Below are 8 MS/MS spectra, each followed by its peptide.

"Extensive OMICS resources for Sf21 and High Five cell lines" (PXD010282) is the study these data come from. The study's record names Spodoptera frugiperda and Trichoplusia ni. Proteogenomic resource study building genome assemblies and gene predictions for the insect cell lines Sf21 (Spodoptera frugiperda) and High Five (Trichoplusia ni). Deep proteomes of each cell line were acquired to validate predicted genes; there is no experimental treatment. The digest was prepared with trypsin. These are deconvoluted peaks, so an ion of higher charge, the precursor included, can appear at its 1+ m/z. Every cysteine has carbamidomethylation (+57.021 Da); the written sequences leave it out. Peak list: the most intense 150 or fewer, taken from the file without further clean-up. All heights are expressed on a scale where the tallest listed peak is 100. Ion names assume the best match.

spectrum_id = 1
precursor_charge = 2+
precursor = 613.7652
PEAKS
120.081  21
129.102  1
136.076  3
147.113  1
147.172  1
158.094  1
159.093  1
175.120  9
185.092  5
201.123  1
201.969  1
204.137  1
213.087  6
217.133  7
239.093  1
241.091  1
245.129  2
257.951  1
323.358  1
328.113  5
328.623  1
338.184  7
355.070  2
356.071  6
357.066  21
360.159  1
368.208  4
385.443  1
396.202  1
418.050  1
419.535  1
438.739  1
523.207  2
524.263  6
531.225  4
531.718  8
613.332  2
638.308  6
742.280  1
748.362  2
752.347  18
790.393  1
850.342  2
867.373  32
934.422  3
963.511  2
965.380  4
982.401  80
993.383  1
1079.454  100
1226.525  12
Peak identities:
imm F: 120.08
imm Y: 136.08
y1-17: 158.09
imm W: 159.09
y1: 175.12
internal-PD-28: 185.09
internal-PD: 213.09
a2: 217.13
b2: 245.13
internal-PDD: 328.11
y2: 338.18
b3: 360.16
y3: 524.26
y8-18^2+: 531.23
y8-17^2+: 531.72
y4: 638.31
internal-PDDNNW: 742.28
y5: 752.35
y6-17: 850.34
y6: 867.37
y7-17: 965.38
y7: 982.40
y8: 1079.45
precursor: 1226.53
Top candidate: FPDDNNWYR
Estimated confidence: 0.99
Modified residues: none
Formula: C56H71N15O17
Mass error: +0.5 ppm
Residues whose order the peaks leave open: none

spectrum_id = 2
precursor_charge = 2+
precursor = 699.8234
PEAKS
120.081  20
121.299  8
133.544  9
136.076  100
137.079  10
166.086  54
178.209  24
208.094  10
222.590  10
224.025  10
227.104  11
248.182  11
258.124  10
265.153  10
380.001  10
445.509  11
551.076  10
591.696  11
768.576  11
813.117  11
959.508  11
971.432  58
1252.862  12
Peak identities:
imm F: 120.08
imm Y: 136.08
imm Y M+1: 137.08
y1: 166.09
internal-PE: 227.10
b2: 258.12
y2: 265.15
b9: 971.43
Top candidate: WAIDMAGPEYVF
Estimated confidence: 0.90
Modified residues: none
Formula: C67H91N13O18S
Mass error: -0.2 ppm
Residues whose order the peaks leave open: W1-A2, I3-E9

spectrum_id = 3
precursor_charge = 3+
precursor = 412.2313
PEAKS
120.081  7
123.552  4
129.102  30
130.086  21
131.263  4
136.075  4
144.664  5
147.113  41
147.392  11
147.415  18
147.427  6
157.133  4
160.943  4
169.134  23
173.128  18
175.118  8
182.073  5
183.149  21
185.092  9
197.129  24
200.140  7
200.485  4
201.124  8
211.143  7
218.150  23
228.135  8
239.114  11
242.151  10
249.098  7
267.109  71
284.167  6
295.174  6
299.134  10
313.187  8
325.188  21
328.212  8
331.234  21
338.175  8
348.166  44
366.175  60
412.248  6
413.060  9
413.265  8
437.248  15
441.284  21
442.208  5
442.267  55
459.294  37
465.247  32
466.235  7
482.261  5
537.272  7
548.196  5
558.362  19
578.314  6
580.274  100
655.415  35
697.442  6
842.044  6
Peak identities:
y1-18: 129.10
y1-17: 130.09
y1: 147.11
internal-PV-28: 169.13
internal-PV: 197.13
y2-18: 200.14
y2-17: 201.12
y2: 218.15
internal-VQ: 228.14
a2: 239.11
internal-QL: 242.15
b2-18: 249.10
b2: 267.11
internal-QLA: 313.19
internal-PVQ: 325.19
y6^2+: 328.21
y3: 331.23
b3-18: 348.17
b3: 366.18
a4: 437.25
y4-18: 441.28
y4-17: 442.27
y4: 459.29
b4: 465.25
y5: 558.36
b5: 580.27
y6: 655.42
Top candidate: HEVVDPVQLAK
Estimated confidence: 0.99
Modified residues: none
Formula: C55H91N15O17
Mass error: +0.3 ppm
Residues whose order the peaks leave open: H1-E2

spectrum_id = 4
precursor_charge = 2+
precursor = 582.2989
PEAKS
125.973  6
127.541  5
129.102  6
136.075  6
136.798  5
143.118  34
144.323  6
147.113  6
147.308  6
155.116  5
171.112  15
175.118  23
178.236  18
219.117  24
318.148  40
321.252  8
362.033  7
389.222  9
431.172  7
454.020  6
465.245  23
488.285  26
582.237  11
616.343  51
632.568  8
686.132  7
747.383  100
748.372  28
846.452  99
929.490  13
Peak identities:
a2: 143.12
b2: 171.11
y1: 175.12
b3: 318.15
y4: 488.29
y5: 616.34
y6: 747.38
y7: 846.45
y8-64: 929.49
Top candidate: GLM(ox)VMQALER
Estimated confidence: 0.99
Modified residues: oxidation on M3
Formula: C48H86N14O15S2
Mass error: -0.5 ppm
Residues whose order the peaks leave open: G1-L2, A7-E9

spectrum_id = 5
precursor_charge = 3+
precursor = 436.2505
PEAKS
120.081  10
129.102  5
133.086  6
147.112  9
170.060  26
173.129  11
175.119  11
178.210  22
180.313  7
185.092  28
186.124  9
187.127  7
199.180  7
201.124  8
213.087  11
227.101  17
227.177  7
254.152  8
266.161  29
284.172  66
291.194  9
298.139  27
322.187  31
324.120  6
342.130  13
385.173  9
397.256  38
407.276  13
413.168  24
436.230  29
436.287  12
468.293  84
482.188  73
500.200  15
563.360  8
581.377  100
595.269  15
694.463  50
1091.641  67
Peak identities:
y1-18: 129.10
y1: 147.11
internal-SI-28: 173.13
a2: 185.09
internal-IL-28: 199.18
internal-SI: 201.12
b2: 213.09
internal-PE: 227.10
internal-IL: 227.18
y2-18: 266.16
y2: 284.17
y5^2+: 291.19
internal-PEA: 298.14
internal-ALH: 322.19
b3-18: 324.12
b3: 342.13
a4: 385.17
y3: 397.26
b4: 413.17
y4: 468.29
b5-18: 482.19
b5: 500.20
y5: 581.38
b6-18: 595.27
y6: 694.46
Top candidate: DPEASILLALHK
Estimated confidence: 0.99
Modified residues: none
Formula: C59H99N15O18
Mass error: +0.3 ppm
Residues whose order the peaks leave open: D1-P2

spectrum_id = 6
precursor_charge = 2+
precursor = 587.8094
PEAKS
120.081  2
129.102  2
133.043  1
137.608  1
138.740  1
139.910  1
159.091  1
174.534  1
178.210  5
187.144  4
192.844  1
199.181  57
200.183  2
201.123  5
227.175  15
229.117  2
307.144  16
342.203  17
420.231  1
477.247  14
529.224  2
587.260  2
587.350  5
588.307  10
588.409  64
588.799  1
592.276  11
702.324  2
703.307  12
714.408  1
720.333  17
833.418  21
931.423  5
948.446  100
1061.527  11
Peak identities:
y1-18: 129.10
imm C(cam): 133.04
a2: 199.18
a2 M+1: 200.18
internal-ID-28: 201.12
b2: 227.18
internal-ID: 229.12
y2: 307.14
b3: 342.20
y3: 420.23
y4: 477.25
y5: 592.28
y6-18: 702.32
y6-17: 703.31
y6: 720.33
y7: 833.42
y8-17: 931.42
y8: 948.45
y9: 1061.53
Top candidate: LIDIQDGLCK
Estimated confidence: 0.99
Modified residues: only the fixed ones
Formula: C50H87N13O17S
Mass error: -1.8 ppm
Residues whose order the peaks leave open: C9-K10

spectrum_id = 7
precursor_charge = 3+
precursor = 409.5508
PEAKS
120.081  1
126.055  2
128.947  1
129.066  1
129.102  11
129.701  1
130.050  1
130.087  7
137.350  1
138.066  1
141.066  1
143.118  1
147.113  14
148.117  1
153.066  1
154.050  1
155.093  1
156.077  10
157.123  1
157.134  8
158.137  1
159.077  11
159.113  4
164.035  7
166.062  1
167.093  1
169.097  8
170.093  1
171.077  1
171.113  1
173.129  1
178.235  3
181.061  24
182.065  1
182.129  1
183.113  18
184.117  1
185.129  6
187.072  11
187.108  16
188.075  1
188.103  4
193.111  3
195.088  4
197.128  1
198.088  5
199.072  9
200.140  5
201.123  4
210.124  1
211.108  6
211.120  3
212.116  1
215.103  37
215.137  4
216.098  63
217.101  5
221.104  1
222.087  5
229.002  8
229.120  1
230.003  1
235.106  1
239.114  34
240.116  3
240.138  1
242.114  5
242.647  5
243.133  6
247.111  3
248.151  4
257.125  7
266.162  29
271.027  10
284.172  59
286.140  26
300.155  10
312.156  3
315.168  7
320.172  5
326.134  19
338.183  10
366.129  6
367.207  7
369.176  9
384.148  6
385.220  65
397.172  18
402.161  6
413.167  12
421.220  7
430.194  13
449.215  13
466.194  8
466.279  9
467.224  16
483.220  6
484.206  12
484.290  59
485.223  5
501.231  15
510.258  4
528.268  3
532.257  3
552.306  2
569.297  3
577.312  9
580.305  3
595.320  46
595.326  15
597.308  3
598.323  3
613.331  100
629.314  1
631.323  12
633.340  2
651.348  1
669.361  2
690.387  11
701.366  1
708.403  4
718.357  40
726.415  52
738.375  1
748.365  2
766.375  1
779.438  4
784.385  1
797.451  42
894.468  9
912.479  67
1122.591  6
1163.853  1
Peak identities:
y1-18: 129.10
y1-17: 130.09
y1: 147.11
y1 M+1: 148.12
internal-AL-28: 157.13
internal-AL-28 M+1: 158.14
internal-DA-28: 159.08
internal-VT-28: 173.13
internal-VT-18: 183.11
internal-VT-18 M+1: 184.12
internal-AL: 185.13
internal-DA: 187.07
internal-VD-28: 187.11
internal-DA M+1: 188.08
a2: 188.10
y3^2+: 193.11
b2-18: 198.09
b2-17: 199.07
internal-VT: 201.12
internal-EV-18: 211.11
internal-TH-28: 211.12
internal-VD: 215.10
internal-LE-28: 215.14
b2: 216.10
b2 M+1: 217.10
internal-TH-18: 221.10
internal-EV: 229.12
internal-TH: 239.11
internal-TH M+1: 240.12
y4^2+: 242.65
internal-LE: 243.13
y2-18: 266.16
y2: 284.17
internal-VDA: 286.14
internal-DAL: 300.16
b3: 315.17
internal-VTH-18: 320.17
internal-VTH: 338.18
y3-18: 367.21
y3: 385.22
b4-17: 413.17
b4: 430.19
y4-18: 466.28
internal-EVTH: 467.22
b5-18: 483.22
b5-17: 484.21
y4: 484.29
b5: 501.23
b10-17^2+: 532.26
y5-18: 595.32
y5: 613.33
y6-18: 708.40
y6: 726.42
y7-18: 779.44
y7: 797.45
y8-18: 894.47
y8: 912.48
Top candidate: SQVDALEVTHK
Estimated confidence: 0.99
Modified residues: none
Formula: C52H87N15O19
Mass error: +0.2 ppm
Residues whose order the peaks leave open: S1-Q2

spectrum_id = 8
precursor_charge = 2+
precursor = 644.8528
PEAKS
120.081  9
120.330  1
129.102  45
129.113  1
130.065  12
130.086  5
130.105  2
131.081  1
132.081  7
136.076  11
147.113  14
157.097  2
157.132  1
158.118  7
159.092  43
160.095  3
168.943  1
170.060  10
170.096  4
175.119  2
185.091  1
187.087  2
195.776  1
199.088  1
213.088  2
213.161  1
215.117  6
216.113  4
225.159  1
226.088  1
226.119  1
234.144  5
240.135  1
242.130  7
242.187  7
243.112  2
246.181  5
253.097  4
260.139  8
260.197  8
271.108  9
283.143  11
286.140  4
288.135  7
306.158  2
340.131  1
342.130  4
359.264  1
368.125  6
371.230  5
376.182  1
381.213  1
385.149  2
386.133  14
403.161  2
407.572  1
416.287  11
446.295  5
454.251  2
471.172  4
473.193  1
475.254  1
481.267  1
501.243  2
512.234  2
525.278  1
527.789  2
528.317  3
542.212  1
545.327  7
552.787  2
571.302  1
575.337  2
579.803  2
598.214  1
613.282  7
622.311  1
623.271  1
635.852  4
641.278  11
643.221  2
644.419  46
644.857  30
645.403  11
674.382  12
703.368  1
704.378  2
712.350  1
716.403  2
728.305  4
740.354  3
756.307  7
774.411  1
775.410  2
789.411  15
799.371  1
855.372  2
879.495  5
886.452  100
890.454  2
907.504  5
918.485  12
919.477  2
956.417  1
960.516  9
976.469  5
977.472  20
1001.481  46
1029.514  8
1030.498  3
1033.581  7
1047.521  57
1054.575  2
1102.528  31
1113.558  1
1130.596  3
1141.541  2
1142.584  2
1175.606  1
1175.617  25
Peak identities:
y1-18: 129.10
y1-17: 130.09
y1: 147.11
b2-17: 225.16
b2: 242.19
y2: 260.20
y3: 359.26
b3: 371.23
y4: 446.30
y5: 575.34
y10-17^2+: 579.80
precursor-18^2+: 635.85
precursor^2+: 644.86
y8: 918.49
b9: 1029.51
y9-17: 1030.50
y9: 1047.52
b10: 1142.58
y10: 1175.62
Top candidate: LKEEDVESVLK
Estimated confidence: 0.99
Modified residues: none
Formula: C56H97N13O21
Mass error: -0.9 ppm
Residues whose order the peaks leave open: E4-V6